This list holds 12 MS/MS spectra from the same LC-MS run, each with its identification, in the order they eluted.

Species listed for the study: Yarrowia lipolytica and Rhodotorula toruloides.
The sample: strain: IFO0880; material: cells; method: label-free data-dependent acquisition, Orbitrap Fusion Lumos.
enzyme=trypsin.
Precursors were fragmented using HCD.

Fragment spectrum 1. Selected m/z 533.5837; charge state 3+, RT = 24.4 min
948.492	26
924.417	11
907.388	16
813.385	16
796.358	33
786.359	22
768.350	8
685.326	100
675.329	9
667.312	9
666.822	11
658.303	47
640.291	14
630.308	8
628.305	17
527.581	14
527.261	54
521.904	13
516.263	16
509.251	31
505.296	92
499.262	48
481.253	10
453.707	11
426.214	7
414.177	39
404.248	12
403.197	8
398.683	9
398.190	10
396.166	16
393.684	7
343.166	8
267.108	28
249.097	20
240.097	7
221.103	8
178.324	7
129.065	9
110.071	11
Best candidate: EHFLMQQGEGSHAK (prob. 99%)
Chemical formula: C68H103N21O22S
Precursor mass error: -0.9 ppm
Residues the ladder does not order: E1-H2, G10-K14
Fragment ions:
948.492	26 ?
924.417	11 y9-NH3
907.388	16 ?
813.385	16 y8
796.358	33 y8-NH3
786.359	22 b6
768.350	8 b6-H2O
685.326	100 y7
675.329	9 ?
667.312	9 y7-H2O
666.822	11 y12 2+
658.303	47 b5
640.291	14 b5-H2O
630.308	8 a5
628.305	17 y6
527.581	14 precursor-H2O 3+
527.261	54 b4
521.904	13 ?
516.263	16 ?
509.251	31 b4-H2O
505.296	92 ?
499.262	48 y5
481.253	10 y5-H2O
453.707	11 ?
426.214	7 ?
414.177	39 b3
404.248	12 ?
403.197	8 ?
398.683	9 y8-NH3 2+
398.190	10 y8-H2O 2+
396.166	16 b3-H2O
393.684	7 b6 2+
343.166	8 y7 2+
267.108	28 b2
249.097	20 b2-H2O
240.097	7 ?
221.103	8 ?
178.324	7 ?
129.065	9 ?
110.071	11 imm. H

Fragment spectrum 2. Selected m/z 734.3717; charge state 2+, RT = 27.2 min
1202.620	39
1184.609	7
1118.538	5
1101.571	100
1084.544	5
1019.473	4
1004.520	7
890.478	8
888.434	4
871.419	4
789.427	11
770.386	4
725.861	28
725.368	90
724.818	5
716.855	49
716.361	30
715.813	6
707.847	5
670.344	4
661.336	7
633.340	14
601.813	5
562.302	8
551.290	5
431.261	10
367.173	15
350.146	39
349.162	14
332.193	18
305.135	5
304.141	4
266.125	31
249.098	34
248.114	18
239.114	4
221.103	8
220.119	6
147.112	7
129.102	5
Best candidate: QHTPNTGVAMVGQK (prob. 99%)
Chemical formula: C61H102N20O20S
Precursor mass error: -0.8 ppm
Protein's organism: Rhodotorula toruloides
Residues the ladder does not order: G7-V8, G12-Q13
Fragment ions:
1202.620	39 y12
1184.609	7 y12-H2O
1118.538	5 b11-H2O
1101.571	100 y11
1084.544	5 y11-NH3
1019.473	4 b10-H2O
1004.520	7 y10
890.478	8 y9
888.434	4 b9-H2O
871.419	4 ?
789.427	11 y8
770.386	4 ?
725.861	28 precursor-NH3 2+
725.368	90 precursor-H2O 2+
724.818	5 ?
716.855	49 ?
716.361	30 ?
715.813	6 ?
707.847	5 ?
670.344	4 y13 2+
661.336	7 y13-H2O 2+
633.340	14 y6
601.813	5 y12 2+
562.302	8 y5
551.290	5 y11 2+
431.261	10 y4
367.173	15 b3
350.146	39 b3-NH3
349.162	14 b3-H2O
332.193	18 y3
305.135	5 ?
304.141	4 ?
266.125	31 b2
249.098	34 b2-NH3
248.114	18 b2-H2O
239.114	4 internal-HT
221.103	8 internal-HT-H2O
220.119	6 ?
147.112	7 y1
129.102	5 y1-H2O

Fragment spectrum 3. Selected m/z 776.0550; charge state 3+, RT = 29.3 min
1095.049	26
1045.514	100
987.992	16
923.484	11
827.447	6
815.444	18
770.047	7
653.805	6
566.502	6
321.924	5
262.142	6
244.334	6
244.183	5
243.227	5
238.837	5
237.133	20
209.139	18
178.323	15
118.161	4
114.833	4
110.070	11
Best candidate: HVDESEPQRPQPVPAQGAEVR (prob. 90%)
Chemical formula: C98H156N32O34
Precursor mass error: -1.3 ppm
Protein's organism: Rhodotorula toruloides
Residues the ladder does not order: S5-E6, P7-V13, P14-R21
Fragment ions:
1095.049	26 y20 2+
1045.514	100 y19 2+
987.992	16 y18 2+
923.484	11 y17 2+
827.447	6 y8
815.444	18 y15 2+
770.047	7 precursor-H2O 3+
653.805	6 ?
566.502	6 ?
321.924	5 ?
262.142	6 ?
244.334	6 ?
244.183	5 ?
243.227	5 ?
238.837	5 ?
237.133	20 b2
209.139	18 a2
178.323	15 ?
118.161	4 ?
114.833	4 ?
110.070	11 imm. H

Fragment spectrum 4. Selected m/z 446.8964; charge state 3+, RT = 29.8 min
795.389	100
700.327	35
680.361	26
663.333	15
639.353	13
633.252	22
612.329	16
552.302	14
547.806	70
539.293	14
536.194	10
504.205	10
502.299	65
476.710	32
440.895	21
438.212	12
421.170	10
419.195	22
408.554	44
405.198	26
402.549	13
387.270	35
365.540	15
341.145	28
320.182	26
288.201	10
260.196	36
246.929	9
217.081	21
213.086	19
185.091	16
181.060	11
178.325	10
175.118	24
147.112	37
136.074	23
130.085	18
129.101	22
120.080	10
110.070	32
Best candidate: DEGRLEHDVIR (prob. 99%)
Chemical formula: C55H91N19O20
Precursor mass error: -1.0 ppm
Residues the ladder does not order: G3-E6
Fragment ions:
795.389	100 ?
700.327	35 b6
680.361	26 ?
663.333	15 ?
639.353	13 y5
633.252	22 ?
612.329	16 y10 2+
552.302	14 ?
547.806	70 y9 2+
539.293	14 y9-NH3 2+
536.194	10 ?
504.205	10 ?
502.299	65 y4
476.710	32 b8 2+
440.895	21 precursor-H2O 3+
438.212	12 ?
421.170	10 ?
419.195	22 b7 2+
408.554	44 y10 3+
405.198	26 ?
402.549	13 ?
387.270	35 y3
365.540	15 y9 3+
341.145	28 ?
320.182	26 y5 2+
288.201	10 y2
260.196	36 ?
246.929	9 ?
217.081	21 a2
213.086	19 ?
185.091	16 ?
181.060	11 ?
178.325	10 ?
175.118	24 y1
147.112	37 ?
136.074	23 ?
130.085	18 ?
129.101	22 ?
120.080	10 ?
110.070	32 imm. H

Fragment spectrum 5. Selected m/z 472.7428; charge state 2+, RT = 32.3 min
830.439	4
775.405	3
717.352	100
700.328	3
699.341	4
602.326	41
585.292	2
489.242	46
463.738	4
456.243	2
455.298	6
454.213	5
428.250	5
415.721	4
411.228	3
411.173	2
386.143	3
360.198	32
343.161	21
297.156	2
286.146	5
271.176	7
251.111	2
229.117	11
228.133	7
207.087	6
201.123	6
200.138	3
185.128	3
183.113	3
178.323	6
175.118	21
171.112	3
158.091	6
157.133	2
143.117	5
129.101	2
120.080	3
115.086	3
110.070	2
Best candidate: GGIDLEGQR (prob. 99%)
Chemical formula: C38H65N13O15
Precursor mass error: -1.3 ppm
Residues the ladder does not order: G7-Q8
Fragment ions:
830.439	4 y7
775.405	3 ?
717.352	100 y6
700.328	3 y6-NH3
699.341	4 y6-H2O
602.326	41 y5
585.292	2 b6
489.242	46 y4
463.738	4 precursor-H2O 2+
456.243	2 b5
455.298	6 ?
454.213	5 ?
428.250	5 a5
415.721	4 y7 2+
411.228	3 ?
411.173	2 ?
386.143	3 ?
360.198	32 y3
343.161	21 b4
297.156	2 ?
286.146	5 ?
271.176	7 ?
251.111	2 ?
229.117	11 internal-ID
228.133	7 b3
207.087	6 ?
201.123	6 internal-ID-CO
200.138	3 a3
185.128	3 ?
183.113	3 ?
178.323	6 ?
175.118	21 y1
171.112	3 internal-GI
158.091	6 y1-NH3
157.133	2 ?
143.117	5 internal-GI-CO
129.101	2 ?
120.080	3 ?
115.086	3 ?
110.070	2 ?

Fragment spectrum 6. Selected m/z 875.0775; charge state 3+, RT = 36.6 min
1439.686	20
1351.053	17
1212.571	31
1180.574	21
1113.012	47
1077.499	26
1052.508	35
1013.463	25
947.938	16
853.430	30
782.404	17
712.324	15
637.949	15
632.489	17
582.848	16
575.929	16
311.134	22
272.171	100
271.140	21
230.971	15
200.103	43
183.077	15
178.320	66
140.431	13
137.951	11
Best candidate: AQAQAQMQQAQMQQAQAQAEAHAR (prob. 90%)
Chemical formula: C104H171N39O37S2
Precursor mass error: -1.2 ppm
Residues the ladder does not order: A1-Q2, Q8-Q11, M12-Q13, A15-Q16, Q18-R24
Fragment ions:
1439.686	20 y13
1351.053	17 ?
1212.571	31 y22 2+
1180.574	21 y11
1113.012	47 y20 2+
1077.499	26 y19 2+
1052.508	35 y10
1013.463	25 y18 2+
947.938	16 y17 2+
853.430	30 y8
782.404	17 y7
712.324	15 ?
637.949	15 ?
632.489	17 ?
582.848	16 ?
575.929	16 ?
311.134	22 ?
272.171	100 ?
271.140	21 b3
230.971	15 ?
200.103	43 b2
183.077	15 b2-NH3
178.320	66 ?
140.431	13 ?
137.951	11 ?

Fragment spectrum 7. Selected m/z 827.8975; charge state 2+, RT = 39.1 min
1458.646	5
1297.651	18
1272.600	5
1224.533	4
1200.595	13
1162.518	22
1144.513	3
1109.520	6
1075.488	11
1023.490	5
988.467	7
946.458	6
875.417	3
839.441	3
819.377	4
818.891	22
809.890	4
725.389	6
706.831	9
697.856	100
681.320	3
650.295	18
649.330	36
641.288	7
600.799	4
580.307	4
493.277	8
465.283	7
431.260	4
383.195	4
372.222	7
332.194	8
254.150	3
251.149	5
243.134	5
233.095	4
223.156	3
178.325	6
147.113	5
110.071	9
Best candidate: EMPPPTYNPAGGAPQK (prob. 90%)
Chemical formula: C73H111N19O23S
Precursor mass error: -1.0 ppm
Protein's organism: Rhodotorula toruloides
Residues the ladder does not order: E1-M2, P5-Y7, P9-A13, P14-Q15
Fragment ions:
1458.646	5 ?
1297.651	18 y13
1272.600	5 ?
1224.533	4 ?
1200.595	13 y12
1162.518	22 ?
1144.513	3 ?
1109.520	6 ?
1075.488	11 ?
1023.490	5 ?
988.467	7 ?
946.458	6 ?
875.417	3 ?
839.441	3 y9
819.377	4 precursor-NH3 2+
818.891	22 precursor-H2O 2+
809.890	4 ?
725.389	6 y8
706.831	9 ?
697.856	100 y14 2+
681.320	3 ?
650.295	18 ?
649.330	36 y13 2+
641.288	7 ?
600.799	4 y12 2+
580.307	4 ?
493.277	8 ?
465.283	7 ?
431.260	4 ?
383.195	4 ?
372.222	7 y3
332.194	8 ?
254.150	3 ?
251.149	5 ?
243.134	5 ?
233.095	4 a2
223.156	3 ?
178.325	6 ?
147.113	5 y1
110.071	9 ?

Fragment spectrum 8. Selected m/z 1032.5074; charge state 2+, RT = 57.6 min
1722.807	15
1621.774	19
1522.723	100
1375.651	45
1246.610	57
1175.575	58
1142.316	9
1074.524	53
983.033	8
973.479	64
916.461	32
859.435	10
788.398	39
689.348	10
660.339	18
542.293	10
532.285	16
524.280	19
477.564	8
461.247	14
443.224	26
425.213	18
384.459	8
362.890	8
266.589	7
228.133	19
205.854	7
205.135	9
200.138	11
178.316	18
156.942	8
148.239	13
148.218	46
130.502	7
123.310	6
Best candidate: NLNTVFEATTGGAGAGAAGQTR (prob. 99%)
Chemical formula: C85H138N28O32
Precursor mass error: -1.4 ppm
Protein's organism: Rhodotorula toruloides
Residues the ladder does not order: N1-L2, N3-T4, G14-A15, G16-A17, G19-R22
Fragment ions:
1722.807	15 ?
1621.774	19 y18
1522.723	100 y17
1375.651	45 y16
1246.610	57 y15
1175.575	58 y14
1142.316	9 ?
1074.524	53 y13
983.033	8 ?
973.479	64 y12
916.461	32 y11
859.435	10 y10
788.398	39 y9
689.348	10 ?
660.339	18 y7
542.293	10 b5
532.285	16 y5
524.280	19 b5-H2O
477.564	8 ?
461.247	14 y4
443.224	26 b4
425.213	18 b4-H2O
384.459	8 ?
362.890	8 ?
266.589	7 ?
228.133	19 b2
205.854	7 ?
205.135	9 ?
200.138	11 a2
178.316	18 ?
156.942	8 ?
148.239	13 ?
148.218	46 ?
130.502	7 ?
123.310	6 ?

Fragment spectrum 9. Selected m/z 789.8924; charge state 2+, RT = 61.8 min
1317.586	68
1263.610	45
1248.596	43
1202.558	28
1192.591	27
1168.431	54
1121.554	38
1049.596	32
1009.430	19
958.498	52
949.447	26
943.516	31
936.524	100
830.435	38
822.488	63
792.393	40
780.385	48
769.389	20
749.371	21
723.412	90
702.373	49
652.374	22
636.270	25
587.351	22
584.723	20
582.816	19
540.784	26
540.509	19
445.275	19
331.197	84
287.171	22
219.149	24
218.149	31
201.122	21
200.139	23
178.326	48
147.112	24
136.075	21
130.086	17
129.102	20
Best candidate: SYTFHIEALADPSK (prob. 90%)
Chemical formula: C72H107N17O23
Precursor mass error: -1.5 ppm
Residues the ladder does not order: S1-F4, E7-A8, L9-D11, P12-S13
Fragment ions:
1317.586	68 ?
1263.610	45 ?
1248.596	43 b11
1202.558	28 ?
1192.591	27 ?
1168.431	54 ?
1121.554	38 ?
1049.596	32 ?
1009.430	19 ?
958.498	52 ?
949.447	26 b8
943.516	31 y9
936.524	100 ?
830.435	38 y8
822.488	63 ?
792.393	40 ?
780.385	48 ?
769.389	20 ?
749.371	21 b6
723.412	90 ?
702.373	49 ?
652.374	22 ?
636.270	25 b5
587.351	22 ?
584.723	20 ?
582.816	19 ?
540.784	26 y10 2+
540.509	19 ?
445.275	19 ?
331.197	84 y3
287.171	22 ?
219.149	24 ?
218.149	31 ?
201.122	21 ?
200.139	23 ?
178.326	48 ?
147.112	24 y1
136.075	21 imm. Y
130.086	17 y1-NH3
129.102	20 y1-H2O

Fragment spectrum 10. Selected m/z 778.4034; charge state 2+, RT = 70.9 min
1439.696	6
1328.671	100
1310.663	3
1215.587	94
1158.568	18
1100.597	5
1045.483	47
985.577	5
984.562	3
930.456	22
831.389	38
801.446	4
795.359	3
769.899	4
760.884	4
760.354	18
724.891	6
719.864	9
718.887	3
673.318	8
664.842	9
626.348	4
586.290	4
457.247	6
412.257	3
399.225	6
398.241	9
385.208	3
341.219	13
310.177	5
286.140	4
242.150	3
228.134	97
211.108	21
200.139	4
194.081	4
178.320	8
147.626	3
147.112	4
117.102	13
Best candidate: VQIGLDVASSEFYK (prob. 99%)
Chemical formula: C71H110N16O23
Precursor mass error: -0.5 ppm
Residues the ladder does not order: V1-Q2
Fragment ions:
1439.696	6 y13-NH3
1328.671	100 y12
1310.663	3 y12-H2O
1215.587	94 y11
1158.568	18 y10
1100.597	5 ?
1045.483	47 y9
985.577	5 ?
984.562	3 ?
930.456	22 y8
831.389	38 y7
801.446	4 ?
795.359	3 ?
769.899	4 precursor-NH3 2+
760.884	4 ?
760.354	18 y6
724.891	6 ?
719.864	9 y13-H2O 2+
718.887	3 ?
673.318	8 y5
664.842	9 y12 2+
626.348	4 b6
586.290	4 y4
457.247	6 y3
412.257	3 internal-QIGL
399.225	6 internal-IGLD
398.241	9 b4
385.208	3 internal-GLDV
341.219	13 b3
310.177	5 y2
286.140	4 internal-GLD
242.150	3 internal-QI
228.134	97 b2
211.108	21 b2-NH3
200.139	4 a2
194.081	4 ?
178.320	8 ?
147.626	3 ?
147.112	4 y1
117.102	13 ?

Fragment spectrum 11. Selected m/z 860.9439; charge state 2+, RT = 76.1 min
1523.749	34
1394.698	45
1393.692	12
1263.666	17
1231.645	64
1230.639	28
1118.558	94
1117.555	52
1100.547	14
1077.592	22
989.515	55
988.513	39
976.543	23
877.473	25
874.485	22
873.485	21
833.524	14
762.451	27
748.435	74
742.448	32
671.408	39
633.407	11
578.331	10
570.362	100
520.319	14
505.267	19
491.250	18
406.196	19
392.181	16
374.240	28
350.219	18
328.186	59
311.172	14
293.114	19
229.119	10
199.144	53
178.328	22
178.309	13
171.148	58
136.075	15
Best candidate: VVEYLEDMATPVNLK (prob. 99%)
Chemical formula: C77H125N17O25S
Precursor mass error: -1.2 ppm
Residues the ladder does not order: P11-V12, N13-K15
Fragment ions:
1523.749	34 ?
1394.698	45 ?
1393.692	12 y12
1263.666	17 ?
1231.645	64 ?
1230.639	28 y11
1118.558	94 ?
1117.555	52 y10
1100.547	14 ?
1077.592	22 ?
989.515	55 ?
988.513	39 y9
976.543	23 ?
877.473	25 ?
874.485	22 y8 M+1
873.485	21 y8
833.524	14 ?
762.451	27 ?
748.435	74 ?
742.448	32 y7
671.408	39 y6
633.407	11 ?
578.331	10 ?
570.362	100 y5
520.319	14 ?
505.267	19 internal-VEYL
491.250	18 b4
406.196	19 internal-EYL
392.181	16 internal-VEY
374.240	28 y3
350.219	18 ?
328.186	59 b3
311.172	14 internal-PVN
293.114	19 internal-EY
229.119	10 internal-VE
199.144	53 b2
178.328	22 ?
178.309	13 ?
171.148	58 a2
136.075	15 imm. Y

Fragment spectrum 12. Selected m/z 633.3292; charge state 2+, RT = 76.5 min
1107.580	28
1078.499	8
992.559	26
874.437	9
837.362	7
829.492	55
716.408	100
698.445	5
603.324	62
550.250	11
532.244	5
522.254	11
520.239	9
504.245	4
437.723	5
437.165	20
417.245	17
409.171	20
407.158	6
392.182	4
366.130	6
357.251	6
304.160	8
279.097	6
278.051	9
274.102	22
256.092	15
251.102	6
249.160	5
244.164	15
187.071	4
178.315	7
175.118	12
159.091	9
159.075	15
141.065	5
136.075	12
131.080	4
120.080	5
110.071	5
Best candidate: ASDYILWLER (prob. 99%)
Chemical formula: C59H88N14O17
Precursor mass error: -1.1 ppm
Residues the ladder does not order: A1-S2
Fragment ions:
1107.580	28 y8
1078.499	8 ?
992.559	26 y7
874.437	9 ?
837.362	7 ?
829.492	55 y6
716.408	100 y5
698.445	5 ?
603.324	62 y4
550.250	11 b5
532.244	5 b5-H2O
522.254	11 a5
520.239	9 ?
504.245	4 ?
437.723	5 ?
437.165	20 b4
417.245	17 y3
409.171	20 a4
407.158	6 ?
392.182	4 internal-DYI
366.130	6 internal-SDY
357.251	6 ?
304.160	8 y2
279.097	6 internal-DY
278.051	9 ?
274.102	22 b3
256.092	15 b3-H2O
251.102	6 internal-DY-CO
249.160	5 ?
244.164	15 ?
187.071	4 ?
178.315	7 ?
175.118	12 y1
159.091	9 imm. W
159.075	15 b2
141.065	5 b2-H2O
136.075	12 imm. Y
131.080	4 a2
120.080	5 ?
110.071	5 ?